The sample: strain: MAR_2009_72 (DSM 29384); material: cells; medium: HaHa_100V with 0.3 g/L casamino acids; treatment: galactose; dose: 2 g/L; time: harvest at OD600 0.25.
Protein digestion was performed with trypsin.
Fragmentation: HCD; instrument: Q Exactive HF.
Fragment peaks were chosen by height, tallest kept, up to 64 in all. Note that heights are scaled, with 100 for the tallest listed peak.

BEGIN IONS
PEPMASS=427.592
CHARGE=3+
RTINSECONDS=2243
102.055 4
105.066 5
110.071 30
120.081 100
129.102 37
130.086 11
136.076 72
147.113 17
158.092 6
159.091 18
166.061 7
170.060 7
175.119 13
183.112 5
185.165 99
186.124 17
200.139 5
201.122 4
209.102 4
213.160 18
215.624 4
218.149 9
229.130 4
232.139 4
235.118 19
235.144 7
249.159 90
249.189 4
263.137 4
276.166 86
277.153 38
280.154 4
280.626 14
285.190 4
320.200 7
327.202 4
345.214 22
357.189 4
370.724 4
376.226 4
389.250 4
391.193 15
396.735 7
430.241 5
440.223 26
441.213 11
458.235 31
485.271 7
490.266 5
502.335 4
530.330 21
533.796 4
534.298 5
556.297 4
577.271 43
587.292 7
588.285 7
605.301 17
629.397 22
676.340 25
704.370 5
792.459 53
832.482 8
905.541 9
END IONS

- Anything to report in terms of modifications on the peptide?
  No modification to report.

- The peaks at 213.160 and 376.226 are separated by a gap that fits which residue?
  The two peaks differ by 163.066; this matches tyrosine (Y), residue mass 163.063.

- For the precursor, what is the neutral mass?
  1279.754 Da = 3 × (m/z − 1.00728).

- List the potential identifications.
  VIYIYVGKPTK, probability 0.99

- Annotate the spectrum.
  - 129.10: y1-H2O
- 130.09: y1-NH3
- 136.08: Y immonium
- 147.11: y1
- 185.17: a2
- 213.16: b2
- 285.19: VGK internal
- 327.20: y3-H2O
- 345.21: y3
- 376.23: b3
- 396.74: y7²⁺
- 530.33: y5
- 629.40: y6
- 792.46: y7
- 905.54: y8
Probable co-eluting peptide: KGGNTFVWDTR (3+, m/z 427.55): y1 175.12, b2 186.12, y2 276.17, b4 357.19, y3 391.19, b5 458.24, y4 577.27, b6 605.30, y5 676.34, b7 704.37